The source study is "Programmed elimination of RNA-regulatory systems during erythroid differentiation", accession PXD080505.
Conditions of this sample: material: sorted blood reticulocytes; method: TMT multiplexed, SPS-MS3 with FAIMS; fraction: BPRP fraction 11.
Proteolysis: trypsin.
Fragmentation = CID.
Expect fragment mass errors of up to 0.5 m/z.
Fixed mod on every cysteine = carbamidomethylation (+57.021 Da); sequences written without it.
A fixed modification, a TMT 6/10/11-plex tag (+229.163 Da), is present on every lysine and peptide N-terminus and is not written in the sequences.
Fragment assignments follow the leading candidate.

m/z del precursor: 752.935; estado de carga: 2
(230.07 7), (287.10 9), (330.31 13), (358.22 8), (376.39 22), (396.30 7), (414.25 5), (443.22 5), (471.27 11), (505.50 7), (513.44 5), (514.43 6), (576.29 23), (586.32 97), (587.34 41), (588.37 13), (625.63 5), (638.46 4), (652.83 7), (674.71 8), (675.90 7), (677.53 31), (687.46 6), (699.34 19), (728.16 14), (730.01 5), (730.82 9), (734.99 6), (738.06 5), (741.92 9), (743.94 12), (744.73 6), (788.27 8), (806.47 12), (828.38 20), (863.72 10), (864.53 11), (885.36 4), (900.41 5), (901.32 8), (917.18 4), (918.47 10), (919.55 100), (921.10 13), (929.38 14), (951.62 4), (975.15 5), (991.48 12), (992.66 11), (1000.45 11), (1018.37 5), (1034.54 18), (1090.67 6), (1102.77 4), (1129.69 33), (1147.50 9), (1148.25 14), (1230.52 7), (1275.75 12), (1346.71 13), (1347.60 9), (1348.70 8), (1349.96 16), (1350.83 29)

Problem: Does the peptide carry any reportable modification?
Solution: Negative.

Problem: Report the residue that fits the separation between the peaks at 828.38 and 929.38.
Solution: Gap: 101.00 | Match: threonine (T) | Residue mass: 101.05

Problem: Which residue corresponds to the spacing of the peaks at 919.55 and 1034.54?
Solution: Spacing 114.99 -> aspartate (D), residue mass 115.03.

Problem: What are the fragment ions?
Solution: 287.10 b1, 330.31 a2, 358.22 b2, 376.39 y1, 443.22 a3, 471.27 b3, 505.50 y2, 576.29 y3, 586.32 b4, 587.34 b4 isotope, 677.53 y4, 699.34 b5, 743.94 precursor-H2O++, 806.47 y5, 828.38 b6, 919.55 y6, 929.38 b7, 1000.45 b8, 1034.54 y7, 1129.69 b9, 1147.50 y8

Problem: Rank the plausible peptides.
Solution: GALDLETAEK, 99%

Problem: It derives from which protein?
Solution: Nuclear receptor coactivator 7 (Ncoa7, Q6DFV7, Mus musculus), residues 478 to 487.

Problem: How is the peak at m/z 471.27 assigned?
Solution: m/z 471.27 is identified as b3, representing the first 3 residues (GAL), charge 1+.

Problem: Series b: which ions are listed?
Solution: b1, b2, b3, b4, b5, b6, b7, b8 and b9.